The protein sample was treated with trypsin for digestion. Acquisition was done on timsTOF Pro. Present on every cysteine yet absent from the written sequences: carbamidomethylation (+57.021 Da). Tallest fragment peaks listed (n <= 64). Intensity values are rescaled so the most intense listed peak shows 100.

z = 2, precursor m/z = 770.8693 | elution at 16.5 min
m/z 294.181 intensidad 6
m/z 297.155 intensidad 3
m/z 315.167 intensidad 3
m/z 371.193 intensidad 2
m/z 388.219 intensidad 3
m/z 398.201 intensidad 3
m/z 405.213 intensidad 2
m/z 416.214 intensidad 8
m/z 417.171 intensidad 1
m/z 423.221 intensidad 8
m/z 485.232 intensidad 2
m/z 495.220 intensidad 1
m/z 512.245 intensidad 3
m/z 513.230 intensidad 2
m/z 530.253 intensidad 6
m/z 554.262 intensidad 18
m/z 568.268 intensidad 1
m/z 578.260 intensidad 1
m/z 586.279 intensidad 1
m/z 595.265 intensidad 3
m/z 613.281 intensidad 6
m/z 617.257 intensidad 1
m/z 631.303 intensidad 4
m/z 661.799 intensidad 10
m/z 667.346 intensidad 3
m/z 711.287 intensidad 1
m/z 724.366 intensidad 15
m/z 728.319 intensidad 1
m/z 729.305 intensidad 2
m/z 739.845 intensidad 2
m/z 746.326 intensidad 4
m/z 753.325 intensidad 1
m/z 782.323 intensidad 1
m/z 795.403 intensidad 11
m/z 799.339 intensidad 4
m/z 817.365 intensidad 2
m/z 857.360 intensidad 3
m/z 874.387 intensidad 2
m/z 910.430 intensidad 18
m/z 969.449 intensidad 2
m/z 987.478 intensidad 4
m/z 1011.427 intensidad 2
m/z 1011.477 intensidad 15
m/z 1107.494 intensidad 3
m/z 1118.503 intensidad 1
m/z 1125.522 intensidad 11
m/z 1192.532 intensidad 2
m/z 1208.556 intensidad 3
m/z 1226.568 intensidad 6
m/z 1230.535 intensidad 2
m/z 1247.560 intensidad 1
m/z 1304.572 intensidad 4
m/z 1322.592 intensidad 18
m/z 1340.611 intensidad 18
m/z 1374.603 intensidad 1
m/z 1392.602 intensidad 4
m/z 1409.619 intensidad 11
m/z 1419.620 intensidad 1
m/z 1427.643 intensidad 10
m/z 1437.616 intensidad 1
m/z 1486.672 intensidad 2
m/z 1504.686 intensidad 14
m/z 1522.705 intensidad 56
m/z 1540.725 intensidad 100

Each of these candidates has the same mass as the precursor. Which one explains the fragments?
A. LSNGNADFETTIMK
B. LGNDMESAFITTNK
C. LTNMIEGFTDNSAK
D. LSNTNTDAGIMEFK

Candidate D.

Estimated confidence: secure
Explained peaks: [(294.181, "y2 +FK"), (423.221, "y3 +E"), (554.262, "y4 +M"), (667.346, "y5 +I"), (724.366, "y6 +G"), (795.403, "y7 +A"), (398.201, "y7^2"), (910.430, "y8 +D"), (1011.477, "y9 +T"), (1125.522, "y10 +N"), (1226.568, "y11 +T"), (1340.611, "y12 +N"), (1427.643, "y13 +S"), (315.167, "b3 +LSN"), (416.214, "b4 +T"), (530.253, "b5 +N"), (631.303, "b6 +T"), (746.326, "b7 +D"), (817.365, "b8 +A"), (874.387, "b9 +G"), (987.478, "b10 +I"), (1118.503, "b11 +M"), (1247.560, "b12 +E"), (405.213, "y3-18"), (1208.556, "y11-18"), (1322.592, "y12-18"), (661.799, "y12-18^2"), (1409.619, "y13-18"), (297.155, "b3-18"), (512.245, "b5-18"), (513.230, "b5-17"), (728.319, "b7-18"), (729.305, "b7-17"), (857.360, "b9-17"), (1230.535, "b12-17"), (388.219, "a4"), (1540.725, "p"), (417.171, "int. SNTN")]